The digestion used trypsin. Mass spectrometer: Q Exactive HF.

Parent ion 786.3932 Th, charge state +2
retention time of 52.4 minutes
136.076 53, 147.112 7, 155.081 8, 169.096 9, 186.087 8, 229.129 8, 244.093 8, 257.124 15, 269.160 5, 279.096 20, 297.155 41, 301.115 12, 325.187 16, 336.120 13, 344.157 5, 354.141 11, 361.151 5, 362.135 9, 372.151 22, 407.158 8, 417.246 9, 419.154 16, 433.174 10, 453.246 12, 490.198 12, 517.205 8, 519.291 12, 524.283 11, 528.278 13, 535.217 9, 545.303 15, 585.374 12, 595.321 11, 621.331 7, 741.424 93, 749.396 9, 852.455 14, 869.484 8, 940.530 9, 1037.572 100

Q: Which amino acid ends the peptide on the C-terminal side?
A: Residue: lysine (K).

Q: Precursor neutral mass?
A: Subtract 1.00728 from the m/z and multiply the result by 2: 1570.772 Da.

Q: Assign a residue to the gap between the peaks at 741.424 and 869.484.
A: Observed difference: 128.060. Matching residue: glutamine (Q). Residue mass: 128.059.

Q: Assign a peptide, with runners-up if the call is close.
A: GAYDGAPAQPVQQAAK (very strong)

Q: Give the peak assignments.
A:
y1	147.112
y4	417.246
y5	545.303
y7	741.424
y8	869.484
y9	940.530
y10	1037.572
y10++	519.291
b4	407.158
b6	535.217
y5-NH3	528.278
y8-NH3	852.455
b6-H2O	517.205
AP internal	169.096
QQ-CO internal	229.129
DGA internal	244.093
QQ internal	257.124
YD internal	279.096
PAQ internal	297.155
QPV internal	325.187
YDG internal	336.120
QPVQ internal	453.246
PVQQA internal	524.283
PVQQAA internal	595.321
PAQPVQ internal	621.331
immonium Y	136.076

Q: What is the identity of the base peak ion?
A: mz=1037.572; ion=y10; description=the last 10 residues (PAQPVQQAAK), charge 1+

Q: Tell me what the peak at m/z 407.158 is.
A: m/z 407.158 represents b4, namely the first 4 residues (GAYD), charge 1+.

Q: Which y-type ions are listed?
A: y1, y4, y5, y7, y8, y9 and y10.